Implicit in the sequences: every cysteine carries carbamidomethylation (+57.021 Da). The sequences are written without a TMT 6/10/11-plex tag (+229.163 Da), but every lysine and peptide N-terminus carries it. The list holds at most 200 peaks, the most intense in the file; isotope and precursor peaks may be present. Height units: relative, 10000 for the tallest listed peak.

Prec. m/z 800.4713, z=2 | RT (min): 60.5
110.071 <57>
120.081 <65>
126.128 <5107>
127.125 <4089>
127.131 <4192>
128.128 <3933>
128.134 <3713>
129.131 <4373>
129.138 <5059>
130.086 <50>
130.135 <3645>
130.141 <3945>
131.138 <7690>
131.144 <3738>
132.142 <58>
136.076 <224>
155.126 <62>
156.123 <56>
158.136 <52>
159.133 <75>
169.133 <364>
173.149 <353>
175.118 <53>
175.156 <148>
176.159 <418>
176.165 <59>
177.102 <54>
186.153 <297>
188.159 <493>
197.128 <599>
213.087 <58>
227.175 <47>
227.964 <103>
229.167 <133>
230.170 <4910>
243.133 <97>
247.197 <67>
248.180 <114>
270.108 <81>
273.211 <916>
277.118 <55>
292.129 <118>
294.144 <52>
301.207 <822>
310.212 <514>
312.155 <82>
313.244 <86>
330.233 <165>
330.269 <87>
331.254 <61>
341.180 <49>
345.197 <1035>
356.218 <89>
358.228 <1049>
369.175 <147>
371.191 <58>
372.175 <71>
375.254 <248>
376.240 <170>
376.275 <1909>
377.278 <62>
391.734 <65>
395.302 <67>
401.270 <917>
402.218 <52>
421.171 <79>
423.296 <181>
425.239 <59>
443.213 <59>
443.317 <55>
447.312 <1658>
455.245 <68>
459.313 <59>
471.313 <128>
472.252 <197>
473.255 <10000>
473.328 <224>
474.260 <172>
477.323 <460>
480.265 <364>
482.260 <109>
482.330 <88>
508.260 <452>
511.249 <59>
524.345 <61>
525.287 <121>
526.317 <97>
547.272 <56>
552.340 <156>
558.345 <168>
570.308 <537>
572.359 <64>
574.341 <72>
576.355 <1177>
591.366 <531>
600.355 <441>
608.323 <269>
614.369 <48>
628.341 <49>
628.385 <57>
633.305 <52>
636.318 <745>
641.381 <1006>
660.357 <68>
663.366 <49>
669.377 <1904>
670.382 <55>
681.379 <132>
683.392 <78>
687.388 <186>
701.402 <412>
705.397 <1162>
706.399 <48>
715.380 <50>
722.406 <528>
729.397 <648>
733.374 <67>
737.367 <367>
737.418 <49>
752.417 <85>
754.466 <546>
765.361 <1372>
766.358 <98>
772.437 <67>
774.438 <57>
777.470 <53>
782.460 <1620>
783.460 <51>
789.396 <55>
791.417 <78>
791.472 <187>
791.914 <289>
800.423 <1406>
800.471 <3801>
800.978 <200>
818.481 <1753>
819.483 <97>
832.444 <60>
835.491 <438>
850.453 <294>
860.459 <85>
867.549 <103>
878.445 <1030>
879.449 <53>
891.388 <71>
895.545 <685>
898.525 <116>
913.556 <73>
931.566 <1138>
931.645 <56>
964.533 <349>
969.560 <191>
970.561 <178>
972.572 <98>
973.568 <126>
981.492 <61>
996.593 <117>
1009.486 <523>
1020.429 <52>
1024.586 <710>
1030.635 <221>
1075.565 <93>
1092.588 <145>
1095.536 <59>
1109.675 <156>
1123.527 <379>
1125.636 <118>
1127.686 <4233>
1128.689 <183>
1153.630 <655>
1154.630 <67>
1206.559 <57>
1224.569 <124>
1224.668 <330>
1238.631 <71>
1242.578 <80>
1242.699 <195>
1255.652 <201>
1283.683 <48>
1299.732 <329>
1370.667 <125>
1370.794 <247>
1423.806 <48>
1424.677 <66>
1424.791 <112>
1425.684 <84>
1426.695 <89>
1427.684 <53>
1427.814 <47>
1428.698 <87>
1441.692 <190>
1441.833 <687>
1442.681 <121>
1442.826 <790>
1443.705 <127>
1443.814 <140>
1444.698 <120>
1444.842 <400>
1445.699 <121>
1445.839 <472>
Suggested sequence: AGDPVILEEAK - very strong
Molecular formula: C66[13C]8H124N14[15N]2O22
Calculated mass: 1598.9285 Da
Bonds covered: 10 of 10
Taxon: Drosophila melanogaster
Interpreted peaks:
126.13 → reporter
127.13 → reporter
127.13 → reporter
128.13 → reporter
128.13 → reporter
129.13 → reporter
129.14 → reporter
130.14 → reporter
130.14 → reporter
131.14 → reporter
131.14 → reporter
132.14 → reporter M+1
169.13 → int(PV-CO)
197.13 → int(PV)
213.09 → int(DP)
227.18 → int(IL)
230.17 → cleaved tag
243.13 → int(LE)
270.11 → int(GDP)
273.21 → a1
301.21 → b1
310.21 → int(PVI)
312.16 → int(DPV)
330.23 → a2
356.22 → int(ILE)
358.23 → b2
369.18 → int(GDPV)
372.18 → int(LEE)
376.28 → y1
377.28 → y1 M+1
423.30 → int(PVIL)
425.24 → int(DPVI)
443.21 → int(LEEA)
447.31 → y2
455.25 → b3-H2O
473.26 → b3
474.26 → b3 M+1
552.34 → int(PVILE)
558.35 → y3-H2O
570.31 → b4
576.36 → y3
641.38 → a5
669.38 → b5
670.38 → b5 M+1
681.38 → int(PVILEE)
687.39 → y4-H2O
705.40 → y4
706.40 → y4 M+1
754.47 → a6
782.46 → b6
783.46 → b6 M+1
791.47 → parent-H2O^2
800.47 → parent^2
800.98 → parent^2 M+1
818.48 → y5
819.48 → y5 M+1
867.55 → a7
895.55 → b7
913.56 → y6-H2O
931.57 → y6
996.59 → a8
1024.59 → b8
1030.64 → y7
1109.68 → y8-H2O
1125.64 → a9
1127.69 → y8
1128.69 → y8 M+1
1153.63 → b9
1154.63 → b9 M+1
1224.67 → b10
1299.73 → y10

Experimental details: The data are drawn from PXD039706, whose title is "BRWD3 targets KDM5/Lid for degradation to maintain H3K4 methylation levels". The biological material was derived from Drosophila melanogaster. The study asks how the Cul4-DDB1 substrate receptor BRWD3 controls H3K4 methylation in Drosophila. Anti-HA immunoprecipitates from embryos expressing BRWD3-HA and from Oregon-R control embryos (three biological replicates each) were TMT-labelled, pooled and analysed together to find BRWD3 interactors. 18-24 h embryos lysed in NP40 buffer; anti-HA magnetic bead IP; methanol/chloroform precipitation, trypsin digestion, TMT10plex labelling, pooled; MudPIT (C18/SCX) nanoLC-MS/MS with data-dependent HCD on Orbitrap. Conditions of this sample: material: embryos; time: 18-24 h after egg laying; extract: anti-HA immunoprecipitation; mixed conditions: BRWD3-HA IP and Oregon-R control IP, 3 replicates each. Enzymatic digestion was performed using trypsin. Mass spectrometer Orbitrap Fusion, fragmentation HCD.